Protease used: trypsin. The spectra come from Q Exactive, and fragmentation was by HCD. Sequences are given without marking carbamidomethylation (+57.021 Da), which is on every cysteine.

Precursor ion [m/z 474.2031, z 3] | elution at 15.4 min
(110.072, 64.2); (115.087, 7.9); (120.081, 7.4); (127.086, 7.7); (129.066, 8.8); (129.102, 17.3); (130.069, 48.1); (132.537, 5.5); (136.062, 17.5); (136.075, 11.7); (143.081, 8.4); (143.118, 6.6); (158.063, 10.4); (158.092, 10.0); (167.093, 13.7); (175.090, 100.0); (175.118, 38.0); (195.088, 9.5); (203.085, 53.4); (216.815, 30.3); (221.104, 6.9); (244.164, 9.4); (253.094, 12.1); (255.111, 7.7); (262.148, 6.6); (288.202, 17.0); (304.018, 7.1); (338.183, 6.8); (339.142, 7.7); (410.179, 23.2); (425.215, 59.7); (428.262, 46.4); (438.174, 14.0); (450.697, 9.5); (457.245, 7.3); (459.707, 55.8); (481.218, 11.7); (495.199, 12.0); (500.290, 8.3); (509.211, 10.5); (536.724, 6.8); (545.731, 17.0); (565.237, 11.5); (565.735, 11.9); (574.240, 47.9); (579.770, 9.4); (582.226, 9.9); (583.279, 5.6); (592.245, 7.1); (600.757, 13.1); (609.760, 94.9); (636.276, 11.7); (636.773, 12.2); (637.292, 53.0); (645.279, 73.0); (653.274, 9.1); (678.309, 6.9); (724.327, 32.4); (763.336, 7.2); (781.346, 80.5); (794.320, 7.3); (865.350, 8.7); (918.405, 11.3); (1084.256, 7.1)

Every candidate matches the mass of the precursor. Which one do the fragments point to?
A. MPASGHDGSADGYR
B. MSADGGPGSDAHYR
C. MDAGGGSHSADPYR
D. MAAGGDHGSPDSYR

D, namely MAAGGDHGSPDSYR. Matches among the b and y ions: 3 for A, 3 for B, 3 for C and 13 for D.

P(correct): 99%
Matched peaks: 175.118 is y1, 338.183 is y2, 425.215 is y3, 637.292 is y5, 724.327 is y6, 781.346 is y7, 918.405 is y8, 459.707 is y8++, 545.731 is y10++, 574.240 is y11++, 609.760 is y12++, 645.279 is y13++, 203.085 is b2, 158.092 is y1-NH3, 763.336 is y7-H2O, 450.697 is y8-H2O++, 536.724 is y10-H2O++, 565.237 is y11-H2O++, 600.757 is y12-H2O++, 636.276 is y13-H2O++, 175.090 is a2, 115.087 is int AA-CO, 129.066 is int AG, 143.081 is int AA, 167.093 is int HG-CO, 195.088 is int HG, 253.094 is int DH, 110.072 is Imm-H, 136.075 is Imm-Y, 565.735 is y11-H2O++ iso1, 636.773 is y13-H2O++ iso1